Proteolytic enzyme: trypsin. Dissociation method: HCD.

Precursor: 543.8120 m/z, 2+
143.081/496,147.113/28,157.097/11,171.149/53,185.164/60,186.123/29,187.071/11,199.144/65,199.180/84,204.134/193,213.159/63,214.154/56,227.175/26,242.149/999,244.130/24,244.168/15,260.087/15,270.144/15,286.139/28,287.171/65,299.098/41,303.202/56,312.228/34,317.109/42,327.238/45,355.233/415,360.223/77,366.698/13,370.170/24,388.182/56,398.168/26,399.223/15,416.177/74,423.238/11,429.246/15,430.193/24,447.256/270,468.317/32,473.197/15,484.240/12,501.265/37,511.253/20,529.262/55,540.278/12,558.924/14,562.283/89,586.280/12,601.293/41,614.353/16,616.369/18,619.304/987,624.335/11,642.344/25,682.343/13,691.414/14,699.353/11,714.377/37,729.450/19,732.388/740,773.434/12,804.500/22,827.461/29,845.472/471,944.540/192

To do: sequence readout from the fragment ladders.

Taking the precursor at m/z 543.8120 with its charge of 2+, we get a neutral mass of 1085.609 Da.

y fragments, read from the C-terminus, starting with one water and one proton (19.018):
y1 147.113: +128.095 = K
y2 204.134: +57.021 = G
y3 303.202: +99.068 = V
y4 360.223: +57.021 = G
y5 447.256: +87.033 = S
y6 562.283: +115.027 = D
y7 619.304: +57.021 = G
y8 732.388: +113.084 = L/I
y9 845.472: +113.084 = L/I
y10 944.540: +99.068 = V
Remaining mass between the last y ion and MH+: 142.08 = maybe A + A

Take a proton (1.007) as the start and read the b series from the N-terminus:
b 143.081: +142.074 = maybe A + A
b 242.149: +99.068 = V
b 355.233: +113.084 = L/I
b 468.317: +113.084 = L/I

So far the sequence reads {142.074}VLLGDSGVGK, with masses in place of the unread parts. Leu and Ile weigh the same, so both are written L.

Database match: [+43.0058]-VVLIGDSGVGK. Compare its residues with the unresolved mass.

142.074 Da is [+43.0058]-V, whose residues add up to 142.074.
The whole peptide comes to 1085.608 Da, against 1085.609 measured.

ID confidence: 99%
Peak identities: 147.113 is y1 +K, 204.134 is y2 +G, 303.202 is y3 +V, 360.223 is y4 +G, 447.256 is y5 +S, 562.283 is y6 +D, 619.304 is y7 +G, 732.388 is y8 +I, 366.698 is y8 2+, 845.472 is y9 +L, 423.238 is y9 2+, 944.540 is y10 +V, 143.081 is b1 +[+43.0058]-V, 242.149 is b2 +V, 355.233 is b3 +L, 468.317 is b4 +I, 186.123 is y2-H2O, 429.246 is y5-H2O, 601.293 is y7-H2O, 714.377 is y8-H2O, 827.461 is y9-H2O, 214.154 is a2, 327.238 is a3, 157.097 is GV internal, 185.164 is VL-CO internal, 199.180 is LI-CO internal, 213.159 is VL internal, 227.175 is LI internal, 244.130 is SGV internal, 260.087 is GDS internal, 286.139 is IGD internal, 317.109 is GDSG internal, 399.223 is LIGD internal